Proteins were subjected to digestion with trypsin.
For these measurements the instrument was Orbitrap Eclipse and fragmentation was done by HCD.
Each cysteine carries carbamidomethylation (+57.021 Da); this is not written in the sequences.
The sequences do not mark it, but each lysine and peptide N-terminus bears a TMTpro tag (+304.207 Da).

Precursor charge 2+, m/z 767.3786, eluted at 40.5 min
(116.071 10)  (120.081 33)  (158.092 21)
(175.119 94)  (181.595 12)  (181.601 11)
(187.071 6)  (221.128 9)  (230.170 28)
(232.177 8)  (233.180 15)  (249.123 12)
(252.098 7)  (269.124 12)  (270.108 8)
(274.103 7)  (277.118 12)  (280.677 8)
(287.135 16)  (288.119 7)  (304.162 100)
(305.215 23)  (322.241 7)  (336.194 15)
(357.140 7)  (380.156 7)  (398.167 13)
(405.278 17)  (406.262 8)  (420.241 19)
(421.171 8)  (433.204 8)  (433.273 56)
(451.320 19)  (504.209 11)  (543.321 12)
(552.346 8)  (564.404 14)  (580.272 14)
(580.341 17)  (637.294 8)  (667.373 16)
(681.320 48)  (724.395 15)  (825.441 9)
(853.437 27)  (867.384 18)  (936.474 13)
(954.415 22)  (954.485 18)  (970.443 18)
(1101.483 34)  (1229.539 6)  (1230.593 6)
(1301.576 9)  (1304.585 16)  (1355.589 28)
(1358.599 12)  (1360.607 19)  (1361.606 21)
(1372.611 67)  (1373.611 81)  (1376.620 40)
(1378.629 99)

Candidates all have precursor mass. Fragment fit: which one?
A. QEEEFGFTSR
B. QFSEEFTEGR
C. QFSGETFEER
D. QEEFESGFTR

C
b and y ions matched in the spectrum: 3 for A, 7 for B, 15 for C and 3 for D.

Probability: 99%
Interpreted peaks:
304.162 → y2
175.119 → y1
433.273 → b1
681.320 → y5
1101.483 → y9
120.081 → imm. F
853.437 → b5
305.215 → intact tag
954.415 → y8
158.092 → y1-NH3
954.485 → b6
867.384 → y7
580.341 → b2
405.278 → a1
287.135 → y2-NH3
667.373 → b3
724.395 → b4
580.272 → y4
936.474 → b6-H2O
249.123 → int(TF)
277.118 → int(FE)
825.441 → a5
221.128 → int(TF-CO)
433.204 → y3
270.108 → int(GET-H2O)
552.346 → a2
421.171 → int(FSGE)
274.103 → int(SGE)
288.119 → int(GET)
187.071 → int(GE)
1230.593 → b8